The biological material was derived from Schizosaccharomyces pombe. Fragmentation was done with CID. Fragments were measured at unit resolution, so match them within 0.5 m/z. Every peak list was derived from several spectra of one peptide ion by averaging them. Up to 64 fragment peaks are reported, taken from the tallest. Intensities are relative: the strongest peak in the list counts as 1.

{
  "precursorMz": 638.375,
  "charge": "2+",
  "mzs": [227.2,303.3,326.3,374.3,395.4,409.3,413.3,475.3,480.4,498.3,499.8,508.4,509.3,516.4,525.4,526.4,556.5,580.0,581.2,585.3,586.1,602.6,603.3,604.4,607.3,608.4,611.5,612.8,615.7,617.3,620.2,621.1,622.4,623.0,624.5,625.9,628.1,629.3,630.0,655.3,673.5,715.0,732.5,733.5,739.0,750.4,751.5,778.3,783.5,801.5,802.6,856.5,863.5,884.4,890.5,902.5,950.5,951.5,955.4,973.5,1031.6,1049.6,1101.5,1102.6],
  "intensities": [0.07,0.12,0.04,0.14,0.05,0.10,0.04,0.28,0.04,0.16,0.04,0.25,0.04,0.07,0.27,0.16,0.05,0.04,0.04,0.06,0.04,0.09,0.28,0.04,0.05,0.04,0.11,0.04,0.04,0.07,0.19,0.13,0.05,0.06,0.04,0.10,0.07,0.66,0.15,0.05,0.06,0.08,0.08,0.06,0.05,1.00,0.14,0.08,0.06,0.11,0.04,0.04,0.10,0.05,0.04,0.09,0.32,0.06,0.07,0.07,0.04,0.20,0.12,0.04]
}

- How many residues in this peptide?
  11 residues long.

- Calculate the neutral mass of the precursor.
  The m/z less the proton mass (1.00728), all multiplied by 2, is 1274.735 Da.

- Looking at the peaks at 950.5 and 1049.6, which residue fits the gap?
  They sit 99.1 apart, and that matches valine (V) (residue mass 99.1).

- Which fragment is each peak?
  b2	227.2
y2	303.3
b3	326.3
y3	374.3
b4-H2O	395.4
b4	413.3
y4	475.3
b5-H2O	508.4
b5-H2O isotope	509.3
y9^2+	525.4
b5	526.4
y5-H2O	585.3
y5	603.3
y5 isotope	604.4
precursor-H2O^2+	629.3
b6	673.5
y6	750.4
y6 isotope	751.5
b7-H2O	783.5
b7	801.5
b7 isotope	802.6
y7	863.5
b8	902.5
y8	950.5
y8 isotope	951.5
b9	973.5
y9-H2O	1031.6
y9	1049.6
b10	1101.5
b10 isotope	1102.6

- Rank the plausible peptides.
  1. LIVSIFQTAQR, confident

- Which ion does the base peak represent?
  mz=750.4; ion=y6; description=the last 6 residues (FQTAQR), charge 1+